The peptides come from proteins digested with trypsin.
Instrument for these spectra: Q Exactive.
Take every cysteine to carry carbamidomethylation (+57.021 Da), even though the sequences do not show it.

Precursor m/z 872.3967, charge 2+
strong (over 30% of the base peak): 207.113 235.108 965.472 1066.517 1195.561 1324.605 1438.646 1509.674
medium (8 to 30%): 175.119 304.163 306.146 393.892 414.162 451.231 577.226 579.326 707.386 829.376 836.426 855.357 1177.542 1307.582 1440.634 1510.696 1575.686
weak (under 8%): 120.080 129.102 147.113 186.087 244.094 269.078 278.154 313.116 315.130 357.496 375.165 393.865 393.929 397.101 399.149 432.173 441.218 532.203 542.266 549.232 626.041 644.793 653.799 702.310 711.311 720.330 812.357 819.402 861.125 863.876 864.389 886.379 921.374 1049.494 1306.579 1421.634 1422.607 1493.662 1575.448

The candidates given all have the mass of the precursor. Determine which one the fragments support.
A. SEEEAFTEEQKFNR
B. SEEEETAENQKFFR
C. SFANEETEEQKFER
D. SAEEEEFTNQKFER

C, peptide SFANEETEEQKFER. How many b and y ions does each candidate match? 1 for A, 2 for B, 16 for C and 6 for D.

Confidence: confident, 99%
Assignments:
175.12  y1
304.16  y2
451.23  y3
579.33  y4
707.39  y5
836.43  y6
965.47  y7
1066.52  y8
1195.56  y9
1324.61  y10
1438.65  y11
1509.67  y12
235.11  b2
306.15  b3
549.23  b5
1440.63  b12
819.40  y6-NH3
1049.49  y8-NH3
1177.54  y9-H2O
1307.58  y10-NH3
653.80  y10-H2O++
1421.63  y11-NH3
711.31  y11-NH3++
532.20  b5-NH3
207.11  a2
278.15  a3
863.88  p-NH3++
186.09  int. AN
244.09  int. NE
315.13  int. ANE
120.08  Imm-F